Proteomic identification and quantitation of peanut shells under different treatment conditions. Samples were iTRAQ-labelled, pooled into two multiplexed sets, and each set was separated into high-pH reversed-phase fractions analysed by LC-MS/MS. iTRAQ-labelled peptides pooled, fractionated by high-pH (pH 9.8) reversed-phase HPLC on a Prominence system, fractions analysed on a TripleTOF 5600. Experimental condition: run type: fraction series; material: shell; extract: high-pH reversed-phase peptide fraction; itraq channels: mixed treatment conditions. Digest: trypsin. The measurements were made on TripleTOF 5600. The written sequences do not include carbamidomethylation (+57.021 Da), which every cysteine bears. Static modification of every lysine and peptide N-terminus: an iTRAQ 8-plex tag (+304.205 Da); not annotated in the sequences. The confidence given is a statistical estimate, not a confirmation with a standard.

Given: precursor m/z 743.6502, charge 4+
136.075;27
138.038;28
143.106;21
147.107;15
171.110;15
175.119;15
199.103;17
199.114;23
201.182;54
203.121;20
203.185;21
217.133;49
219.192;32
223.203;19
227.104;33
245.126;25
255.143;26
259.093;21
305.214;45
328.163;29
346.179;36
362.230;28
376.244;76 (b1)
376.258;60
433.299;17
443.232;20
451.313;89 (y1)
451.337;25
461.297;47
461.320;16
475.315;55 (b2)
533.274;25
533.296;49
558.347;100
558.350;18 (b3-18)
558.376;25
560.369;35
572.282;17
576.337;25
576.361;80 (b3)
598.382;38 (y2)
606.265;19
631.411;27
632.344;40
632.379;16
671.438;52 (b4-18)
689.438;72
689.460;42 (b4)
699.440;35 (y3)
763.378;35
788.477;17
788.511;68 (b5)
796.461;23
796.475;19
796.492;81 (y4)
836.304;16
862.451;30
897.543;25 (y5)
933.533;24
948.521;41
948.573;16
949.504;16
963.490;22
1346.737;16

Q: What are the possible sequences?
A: AVTLVPEPFTMENDLLTPTFK
Posterior probability: 99%

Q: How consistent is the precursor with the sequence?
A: The calculated m/z comes out at 743.6632, for an error of -17.5 ppm.

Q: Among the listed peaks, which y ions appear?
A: y1, y2, y3, y4 and y5.

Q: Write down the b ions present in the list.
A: b1, b2, b3, b4 and b5.